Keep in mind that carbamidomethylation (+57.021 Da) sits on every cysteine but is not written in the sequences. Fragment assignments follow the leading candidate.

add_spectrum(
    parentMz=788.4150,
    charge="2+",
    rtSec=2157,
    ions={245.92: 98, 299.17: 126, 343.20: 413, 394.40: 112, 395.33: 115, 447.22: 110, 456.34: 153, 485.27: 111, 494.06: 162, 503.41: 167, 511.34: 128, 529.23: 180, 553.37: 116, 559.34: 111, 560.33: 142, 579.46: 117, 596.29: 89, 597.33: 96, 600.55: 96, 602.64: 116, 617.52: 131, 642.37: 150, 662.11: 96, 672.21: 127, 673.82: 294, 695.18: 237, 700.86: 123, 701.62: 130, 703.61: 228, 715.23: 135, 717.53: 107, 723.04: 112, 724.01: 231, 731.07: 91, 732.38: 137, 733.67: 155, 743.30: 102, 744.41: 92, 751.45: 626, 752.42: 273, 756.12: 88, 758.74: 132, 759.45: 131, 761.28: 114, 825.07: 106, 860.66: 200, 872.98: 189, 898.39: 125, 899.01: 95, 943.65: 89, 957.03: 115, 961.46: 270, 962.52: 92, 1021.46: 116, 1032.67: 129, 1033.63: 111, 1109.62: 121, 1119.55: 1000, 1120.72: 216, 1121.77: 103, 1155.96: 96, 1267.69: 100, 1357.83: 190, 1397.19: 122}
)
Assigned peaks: y5 503.41, y7 +TQ 732.38, y8 +K 860.66, y9 +T 961.46, y10 +A 1032.67, y11 +S 1119.55, y11++ 560.33, y14++ +DLI 731.07, b3 +NDL 343.20, b4 +I 456.34, b13 1357.83, y5-H2O 485.27, b6-H2O 596.29, b6-NH3 597.33, y9 isotope 962.52, y11 isotope 1120.72
Suggested sequence: NDLISATKTQVADAK via the M+1 peak (more likely than not, 65%) or NDLISATKTQ[+0.9840]VADAK (less likely, 10%) or N[+0.9840]DLISATKTQVADAK (less likely, 5%)
From protein: Inter-alpha-trypsin inhibitor heavy chain H2 (ITIH2, P19823)
Protein positions: 360-374
Measured neutral mass: 1574.815 Da (M+1 peak)

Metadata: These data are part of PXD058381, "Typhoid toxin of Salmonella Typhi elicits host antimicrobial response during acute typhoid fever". The origin of the sample is Homo sapiens. Plasma proteomics of human participants challenged with wild-type toxigenic or toxin-negative Salmonella Typhi, compared with uninfected baseline samples. The study asks which host proteins are released in response to typhoid toxin during bacteraemia. Sample details: material: blood plasma, immunodepleted of 14 abundant proteins. Proteins were digested with trypsin. Setup: LTQ Orbitrap Elite, CID. Fragment m/z values are accurate only to about 0.5.